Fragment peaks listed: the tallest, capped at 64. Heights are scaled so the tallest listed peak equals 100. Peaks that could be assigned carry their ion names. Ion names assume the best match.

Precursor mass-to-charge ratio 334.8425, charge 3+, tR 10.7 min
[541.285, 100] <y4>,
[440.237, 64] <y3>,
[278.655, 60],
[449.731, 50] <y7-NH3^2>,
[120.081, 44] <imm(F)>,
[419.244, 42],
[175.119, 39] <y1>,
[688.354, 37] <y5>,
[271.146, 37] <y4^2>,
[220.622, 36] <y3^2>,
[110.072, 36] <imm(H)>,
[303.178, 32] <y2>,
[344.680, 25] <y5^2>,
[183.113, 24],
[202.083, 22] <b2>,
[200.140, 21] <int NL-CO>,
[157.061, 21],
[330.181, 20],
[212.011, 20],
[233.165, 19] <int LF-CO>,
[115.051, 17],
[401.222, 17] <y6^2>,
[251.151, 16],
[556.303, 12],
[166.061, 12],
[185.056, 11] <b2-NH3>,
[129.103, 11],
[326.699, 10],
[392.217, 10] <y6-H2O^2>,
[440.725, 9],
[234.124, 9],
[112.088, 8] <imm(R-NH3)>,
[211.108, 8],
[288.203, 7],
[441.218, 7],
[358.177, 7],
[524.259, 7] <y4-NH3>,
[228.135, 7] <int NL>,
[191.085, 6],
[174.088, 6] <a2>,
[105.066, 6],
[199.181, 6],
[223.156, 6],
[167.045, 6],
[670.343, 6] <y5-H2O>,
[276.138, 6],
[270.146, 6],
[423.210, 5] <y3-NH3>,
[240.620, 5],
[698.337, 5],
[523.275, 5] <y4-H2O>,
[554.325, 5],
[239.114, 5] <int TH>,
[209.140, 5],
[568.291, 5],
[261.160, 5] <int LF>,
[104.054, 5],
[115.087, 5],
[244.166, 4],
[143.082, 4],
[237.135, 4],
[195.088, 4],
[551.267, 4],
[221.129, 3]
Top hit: SNLFTHQR - 0.99
Calculated monoisotopic mass: 1001.5043 Da | Mass error: +1.4 ppm | Intensity explained: 61% | Protein match: Zinc finger protein 875 (ZNF875, P10072) | Residues: 342-349 | Neutral mass: 1001.506 Da | Residues whose order the peaks leave open: S1-N2

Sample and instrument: The sample material stems from Homo sapiens. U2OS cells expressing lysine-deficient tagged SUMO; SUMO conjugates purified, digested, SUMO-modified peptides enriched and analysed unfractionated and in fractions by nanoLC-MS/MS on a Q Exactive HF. Recorded for this sample: strain: U2OS; material: cells; method: Q Exactive HF; fraction: F5. Protease: trypsin. Fragmentation mode: HCD.